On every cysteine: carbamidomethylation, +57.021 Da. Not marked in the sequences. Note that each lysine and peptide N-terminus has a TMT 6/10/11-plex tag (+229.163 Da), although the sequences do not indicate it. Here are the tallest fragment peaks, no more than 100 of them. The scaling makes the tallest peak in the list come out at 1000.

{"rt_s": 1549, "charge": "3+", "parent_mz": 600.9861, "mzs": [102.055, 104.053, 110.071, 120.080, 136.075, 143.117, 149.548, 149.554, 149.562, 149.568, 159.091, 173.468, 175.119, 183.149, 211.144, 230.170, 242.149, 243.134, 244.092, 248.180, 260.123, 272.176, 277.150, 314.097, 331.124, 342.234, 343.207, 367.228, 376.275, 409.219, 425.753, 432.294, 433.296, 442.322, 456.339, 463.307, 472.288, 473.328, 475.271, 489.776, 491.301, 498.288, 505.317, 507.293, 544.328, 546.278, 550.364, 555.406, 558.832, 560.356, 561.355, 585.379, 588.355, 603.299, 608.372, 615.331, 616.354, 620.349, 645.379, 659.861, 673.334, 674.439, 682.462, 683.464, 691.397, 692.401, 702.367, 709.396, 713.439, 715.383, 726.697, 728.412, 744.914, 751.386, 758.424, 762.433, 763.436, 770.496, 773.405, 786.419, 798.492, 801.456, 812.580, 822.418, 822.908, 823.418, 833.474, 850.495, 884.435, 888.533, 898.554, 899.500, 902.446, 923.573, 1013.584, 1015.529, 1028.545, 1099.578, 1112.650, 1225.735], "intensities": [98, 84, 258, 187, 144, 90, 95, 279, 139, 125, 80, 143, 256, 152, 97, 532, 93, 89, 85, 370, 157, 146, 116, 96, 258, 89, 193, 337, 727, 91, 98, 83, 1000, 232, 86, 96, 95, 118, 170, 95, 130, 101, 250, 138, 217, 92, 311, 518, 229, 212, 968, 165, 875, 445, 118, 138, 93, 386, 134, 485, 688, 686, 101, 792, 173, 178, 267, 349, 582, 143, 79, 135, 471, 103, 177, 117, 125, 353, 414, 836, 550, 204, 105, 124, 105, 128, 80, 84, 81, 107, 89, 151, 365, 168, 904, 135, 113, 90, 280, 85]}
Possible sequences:
1) EAGQ[Deamidated]GLLEAVGHYAR (confidence 60%)
2) something else (confidence 40%)
Assigned peaks: 175.119 y1 | 409.219 y3 | 546.278 y4 | 603.299 y5 | 702.367 y6 | 773.405 y7 | 902.446 y8 | 1015.529 y9 | 673.334 b5 | 786.419 b6 | 899.500 b7 | 1028.545 b8 | 1099.578 b9 | 884.435 y8-18 | 758.424 a6 | 102.055 imm(E) | 110.071 imm(H) | 136.075 imm(Y) | 230.170 cleaved tag

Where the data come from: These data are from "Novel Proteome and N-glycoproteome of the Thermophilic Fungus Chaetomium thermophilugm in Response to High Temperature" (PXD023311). The material is from Thermochaetoides thermophila. Sample conditions: strain: CGMCC 3.17990; material: mycelium; medium: CCM medium; time: 3 days growth; temperature: 30, 50 and 55 °C mixed in one TMT set; fraction: 15. The digesting enzyme was trypsin. Peptides were fragmented with HCD and the spectra were recorded on Q Exactive Plus.